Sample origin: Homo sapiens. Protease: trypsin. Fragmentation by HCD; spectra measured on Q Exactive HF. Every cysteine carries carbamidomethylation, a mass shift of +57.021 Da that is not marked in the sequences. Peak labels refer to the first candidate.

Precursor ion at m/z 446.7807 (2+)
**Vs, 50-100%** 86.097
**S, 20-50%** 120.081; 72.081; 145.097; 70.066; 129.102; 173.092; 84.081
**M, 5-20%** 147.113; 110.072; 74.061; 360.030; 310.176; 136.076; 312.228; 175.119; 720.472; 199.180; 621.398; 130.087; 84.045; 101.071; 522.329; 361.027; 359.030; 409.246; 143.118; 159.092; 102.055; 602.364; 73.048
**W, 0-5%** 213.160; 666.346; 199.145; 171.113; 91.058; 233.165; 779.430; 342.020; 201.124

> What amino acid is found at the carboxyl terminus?
Lysine, i.e. K.

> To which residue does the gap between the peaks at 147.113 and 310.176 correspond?
The match is tyrosine (Y): gap 163.063, residue mass 163.063.

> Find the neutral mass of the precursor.
Take the m/z, subtract 1.00728, multiply what remains by 2, and you get 891.547 Da.

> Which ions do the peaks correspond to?
ion	m/z
Imm-V	72.081
a1	74.061
Imm-K-NH3	84.081
Imm-L/I	86.097
y1-H2O	129.102
y1-NH3	130.087
Imm-Y	136.076
internal AV-CO	143.118
a2	145.097
y1	147.113
internal AV	171.113
b2	173.092
internal VV	199.145
internal VL	213.160
y2	310.176
internal VVL	312.228
y3	409.246
y4	522.329
y5	621.398
y6	720.472

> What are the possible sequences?
TAVVLVYK (confidence 0.99)

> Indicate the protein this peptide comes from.
Rho guanine nucleotide exchange factor TIAM1 (TIAM1, Q13009), residues 1298 to 1305.

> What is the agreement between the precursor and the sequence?
Expected m/z 446.7788; deviation +4.4 ppm.